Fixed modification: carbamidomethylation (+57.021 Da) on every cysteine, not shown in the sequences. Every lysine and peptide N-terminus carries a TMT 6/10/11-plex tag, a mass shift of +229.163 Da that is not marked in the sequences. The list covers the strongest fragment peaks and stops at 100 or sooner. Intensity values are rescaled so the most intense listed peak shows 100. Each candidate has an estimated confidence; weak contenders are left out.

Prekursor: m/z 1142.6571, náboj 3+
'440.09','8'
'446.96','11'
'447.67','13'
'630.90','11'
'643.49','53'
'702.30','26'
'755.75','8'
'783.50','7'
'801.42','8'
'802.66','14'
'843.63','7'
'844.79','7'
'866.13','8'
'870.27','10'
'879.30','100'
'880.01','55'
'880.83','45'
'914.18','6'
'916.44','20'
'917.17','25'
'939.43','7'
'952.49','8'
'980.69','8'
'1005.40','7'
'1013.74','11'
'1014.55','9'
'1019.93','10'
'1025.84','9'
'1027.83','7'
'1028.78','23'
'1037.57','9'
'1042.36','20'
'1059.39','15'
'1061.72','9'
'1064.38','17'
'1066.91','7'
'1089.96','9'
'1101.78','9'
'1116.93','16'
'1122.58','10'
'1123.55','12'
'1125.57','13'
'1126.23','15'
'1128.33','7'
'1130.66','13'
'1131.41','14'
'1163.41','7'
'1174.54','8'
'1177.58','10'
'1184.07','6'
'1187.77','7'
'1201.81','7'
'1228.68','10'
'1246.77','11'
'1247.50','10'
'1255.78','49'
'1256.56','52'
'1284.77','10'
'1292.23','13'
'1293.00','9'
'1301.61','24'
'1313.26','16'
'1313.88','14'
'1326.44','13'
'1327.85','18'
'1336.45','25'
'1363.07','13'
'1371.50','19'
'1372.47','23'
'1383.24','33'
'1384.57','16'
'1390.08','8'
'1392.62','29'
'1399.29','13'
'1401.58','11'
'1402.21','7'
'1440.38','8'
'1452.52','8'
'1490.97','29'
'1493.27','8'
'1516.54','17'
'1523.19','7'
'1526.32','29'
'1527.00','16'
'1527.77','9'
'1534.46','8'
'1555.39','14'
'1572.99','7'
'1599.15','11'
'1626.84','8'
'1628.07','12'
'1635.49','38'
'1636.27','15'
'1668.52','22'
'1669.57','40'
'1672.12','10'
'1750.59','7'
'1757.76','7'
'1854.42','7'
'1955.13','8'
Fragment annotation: 643.49: y4+, 843.63: y6+ +SL, 1371.50: y11+, 1013.74: y15++, 1184.07: y19++, 1255.78: y21++ +SG, 1313.26: y22++ +D, 1363.07: y23++ +V, 1555.39: y27++, 1037.57: y27+++, 702.30: b5+, 801.42: b6+ +V, 916.44: b7+ +D, 1174.54: b11+, 1757.76: b14+ +LLK, 879.30: b14++, 1027.83: b17++ +PTV, 1228.68: b21++, 1292.23: b22++ +Q, 1392.62: b24++ +SL, 1526.32: b27++ +PVA, 1246.77: y21-H2O++, 1042.36: b9-H2O+, 1383.24: b24-H2O++
Candidate: STNVAVDSGGGLLKPTVASQNQSLPVAK
Probability: 0.99
PTMs: only the fixed ones; Chemical formula: C141[13C]12H260N37[15N]3O47; Mass error: -0.1 ppm; Matched intensity: 33%; Cleavages seen: 13 of 27; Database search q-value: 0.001; Neutral mass: 3424.949 Da; Residues whose order the peaks leave open: T2-A5, S8-G9, P15-V17, A18-N21, S23-L24, P25-A27

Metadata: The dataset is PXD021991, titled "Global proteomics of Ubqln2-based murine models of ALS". Species in the dataset: Homo sapiens and Mus musculus. Sample details: material: hippocampus; tmt channels: Ubqln2 knockout and wild type littermates mixed; method: TMT10-plex SPS-MS3, Orbitrap Fusion; fraction: 1. Proteolysis: trypsin. Fragmentation used: CID. Fragment m/z values are accurate only to about 0.5.